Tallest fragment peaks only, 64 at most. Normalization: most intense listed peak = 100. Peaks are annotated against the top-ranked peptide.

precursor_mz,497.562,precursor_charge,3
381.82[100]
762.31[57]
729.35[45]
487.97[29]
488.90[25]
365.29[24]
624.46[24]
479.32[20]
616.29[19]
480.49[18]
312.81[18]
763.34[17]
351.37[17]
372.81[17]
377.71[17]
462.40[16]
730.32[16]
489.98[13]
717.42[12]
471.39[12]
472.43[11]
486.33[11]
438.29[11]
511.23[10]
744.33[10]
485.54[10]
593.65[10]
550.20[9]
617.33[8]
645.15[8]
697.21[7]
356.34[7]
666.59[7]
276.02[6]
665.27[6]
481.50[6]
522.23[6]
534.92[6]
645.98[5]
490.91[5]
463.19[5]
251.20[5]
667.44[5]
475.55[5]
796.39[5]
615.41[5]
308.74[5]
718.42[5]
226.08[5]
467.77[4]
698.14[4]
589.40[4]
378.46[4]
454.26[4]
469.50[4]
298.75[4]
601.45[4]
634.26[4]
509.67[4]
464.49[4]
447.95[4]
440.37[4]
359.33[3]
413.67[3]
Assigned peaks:
y4: 550.20
y5: 665.27
y6: 762.31
y6 2+: 381.82
y7 2+: 438.29
y10 2+: 624.46
b5: 616.29
b6: 729.35
b6 2+: 365.29
b7 2+: 413.67
b8 2+: 471.39
y6-H2O 2+: 372.81
b2-H2O: 226.08
b8-H2O 2+: 462.40
b5 iso1: 617.33
b6 iso1: 730.32
y6 iso1: 763.34
Call: DKPTC[Propionamide]LPDSQC[Carbamidomethyl]R, favoured, 70%
Neutral mass: 1489.664 Da

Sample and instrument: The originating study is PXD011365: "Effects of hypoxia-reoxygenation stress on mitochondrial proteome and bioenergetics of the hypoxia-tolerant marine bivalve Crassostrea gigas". Organism(s): Magallana gigas. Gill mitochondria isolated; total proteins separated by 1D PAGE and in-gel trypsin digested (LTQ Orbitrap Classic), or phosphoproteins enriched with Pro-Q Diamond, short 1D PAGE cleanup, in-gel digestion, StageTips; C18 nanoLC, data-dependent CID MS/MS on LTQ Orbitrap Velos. Recorded for this sample: material: gill mitochondria; extract: phosphoprotein-enriched mitochondrial proteins. Digestion protease: trypsin. Frag. method: CID. The fragment scans are low resolution (about ±0.5 m/z).